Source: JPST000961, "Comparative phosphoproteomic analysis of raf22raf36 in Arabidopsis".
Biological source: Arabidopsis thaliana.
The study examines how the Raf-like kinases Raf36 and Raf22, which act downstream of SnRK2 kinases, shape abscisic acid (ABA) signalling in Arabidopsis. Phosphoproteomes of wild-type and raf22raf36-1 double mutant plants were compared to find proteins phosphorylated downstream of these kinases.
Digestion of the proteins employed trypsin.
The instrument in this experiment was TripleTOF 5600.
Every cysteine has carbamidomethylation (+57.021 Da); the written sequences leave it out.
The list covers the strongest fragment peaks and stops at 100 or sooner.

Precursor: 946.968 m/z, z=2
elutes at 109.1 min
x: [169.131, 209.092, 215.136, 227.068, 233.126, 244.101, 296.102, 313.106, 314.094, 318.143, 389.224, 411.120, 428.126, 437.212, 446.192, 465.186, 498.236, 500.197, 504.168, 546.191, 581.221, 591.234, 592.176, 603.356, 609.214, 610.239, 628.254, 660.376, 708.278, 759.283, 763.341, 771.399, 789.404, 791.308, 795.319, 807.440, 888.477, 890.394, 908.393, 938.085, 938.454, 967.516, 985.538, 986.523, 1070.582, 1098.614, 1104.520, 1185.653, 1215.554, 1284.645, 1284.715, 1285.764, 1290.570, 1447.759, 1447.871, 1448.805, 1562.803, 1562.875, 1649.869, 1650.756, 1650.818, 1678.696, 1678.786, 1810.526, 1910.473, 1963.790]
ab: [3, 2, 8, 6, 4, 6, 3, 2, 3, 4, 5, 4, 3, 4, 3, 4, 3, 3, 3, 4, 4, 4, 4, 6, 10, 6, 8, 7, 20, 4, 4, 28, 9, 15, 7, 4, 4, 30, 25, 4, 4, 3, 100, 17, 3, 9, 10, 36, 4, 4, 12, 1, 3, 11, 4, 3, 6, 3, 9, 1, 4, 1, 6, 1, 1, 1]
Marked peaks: y2 = 215.14 | y5 = 603.36 | y6 = 660.38 | y7 = 789.40 | y8 = 888.48 | y9 = 985.54 | y10 = 1098.61 | y11 = 1185.65 | y12 = 1284.72 | y13 = 1447.76 | y14 = 1562.80 | y15 = 1649.87 | b5 = 609.21 | b6 = 708.28 | b7 = 795.32 | b8 = 908.39 | b10 = 1104.52 | b12 = 1290.57 | b15 = 1678.79 | y7-H2O = 771.40 | y9-H2O = 967.52 | b2-NH3 = 227.07 | b3-NH3 = 314.09 | b8-H2O = 890.39 | b11-H2O = 1215.55 | a5 = 581.22 | parent-NH3++ = 938.45 | int. GPY = 318.14
Interpretation: DQSDYVSIPVEGPYKPV (99%)
Modified residues: none | Theoretical neutral mass: 1891.9204 Da | Protein: Adenosylhomocysteinase 2 (SAHH2, Q9LK36) | Species: Arabidopsis thaliana | Neutral mass: 1891.921 Da | Peptide ends: one end was not made by the enzyme